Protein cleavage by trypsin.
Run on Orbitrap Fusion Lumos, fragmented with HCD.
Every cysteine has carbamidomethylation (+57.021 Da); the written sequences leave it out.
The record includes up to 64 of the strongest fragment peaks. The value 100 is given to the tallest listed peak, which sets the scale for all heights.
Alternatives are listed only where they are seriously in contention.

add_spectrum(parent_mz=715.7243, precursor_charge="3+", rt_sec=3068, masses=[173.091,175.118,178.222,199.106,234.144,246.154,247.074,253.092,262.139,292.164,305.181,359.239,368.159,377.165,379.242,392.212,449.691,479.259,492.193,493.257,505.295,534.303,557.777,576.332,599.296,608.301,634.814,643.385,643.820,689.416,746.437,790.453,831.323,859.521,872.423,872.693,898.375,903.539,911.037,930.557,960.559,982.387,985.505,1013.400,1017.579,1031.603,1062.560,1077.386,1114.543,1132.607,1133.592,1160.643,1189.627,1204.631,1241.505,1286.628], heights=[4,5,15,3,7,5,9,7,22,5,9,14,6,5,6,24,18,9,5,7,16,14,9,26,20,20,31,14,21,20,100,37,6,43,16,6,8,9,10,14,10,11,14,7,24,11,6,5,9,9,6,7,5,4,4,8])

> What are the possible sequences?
{"KHIYTN[Deamidated]GGIETALGLALSASK": "90%"}

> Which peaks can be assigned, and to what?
{"y8": 746.44, "y9": 859.52, "b12-H2O++": 634.81, "y6": 576.33, "y4": 392.21, "b12++": 643.82, "b11-H2O++": 599.30, "b11++": 608.30, "y7": 689.42, "y5": 505.30, "b8": 872.42, "y10": 930.56, "b9": 985.51, "y11": 1031.60, "y3": 305.18, "b10": 1114.54, "b10++": 557.78, "b12": 1286.63, "y12": 1160.64, "y2": 234.14, "b9++": 493.26, "b3": 379.24, "int. TA": 173.09}

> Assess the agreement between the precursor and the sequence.
Taking 715.7232 as the calculated m/z, the error equals +1.6 ppm.

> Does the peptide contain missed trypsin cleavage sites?
No cut occurred after K1, so the count is 1.